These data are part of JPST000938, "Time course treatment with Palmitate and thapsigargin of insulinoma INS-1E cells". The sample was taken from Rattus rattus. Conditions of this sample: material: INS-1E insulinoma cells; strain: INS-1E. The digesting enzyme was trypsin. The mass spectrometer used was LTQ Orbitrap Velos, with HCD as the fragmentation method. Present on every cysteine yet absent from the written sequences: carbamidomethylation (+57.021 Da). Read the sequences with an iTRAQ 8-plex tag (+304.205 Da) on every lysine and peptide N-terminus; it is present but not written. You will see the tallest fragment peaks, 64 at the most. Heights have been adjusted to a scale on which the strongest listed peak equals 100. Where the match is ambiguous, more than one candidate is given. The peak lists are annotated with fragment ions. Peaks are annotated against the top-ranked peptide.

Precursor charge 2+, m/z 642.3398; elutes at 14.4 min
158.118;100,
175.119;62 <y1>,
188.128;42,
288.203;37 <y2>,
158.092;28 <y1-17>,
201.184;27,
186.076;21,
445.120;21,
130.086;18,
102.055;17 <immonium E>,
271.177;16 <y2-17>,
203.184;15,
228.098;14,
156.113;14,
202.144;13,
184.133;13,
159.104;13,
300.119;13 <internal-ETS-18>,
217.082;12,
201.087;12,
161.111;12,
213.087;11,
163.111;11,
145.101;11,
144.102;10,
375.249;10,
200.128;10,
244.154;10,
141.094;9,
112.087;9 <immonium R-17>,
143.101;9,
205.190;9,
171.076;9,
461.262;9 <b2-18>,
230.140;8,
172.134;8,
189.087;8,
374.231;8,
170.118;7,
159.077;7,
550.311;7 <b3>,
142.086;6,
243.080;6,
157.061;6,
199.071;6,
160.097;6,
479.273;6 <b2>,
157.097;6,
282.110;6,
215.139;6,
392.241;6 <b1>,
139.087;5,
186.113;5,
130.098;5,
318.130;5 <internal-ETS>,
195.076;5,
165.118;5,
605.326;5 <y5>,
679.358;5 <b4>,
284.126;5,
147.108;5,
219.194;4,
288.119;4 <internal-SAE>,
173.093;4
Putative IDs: {"SSAETSELR": "very strong, 99%"}
Modifications: only the fixed ones
Theoretical neutral mass: 1282.6672 Da
Bond coverage: 6 of 8
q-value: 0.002
Observed mass: 1282.665 Da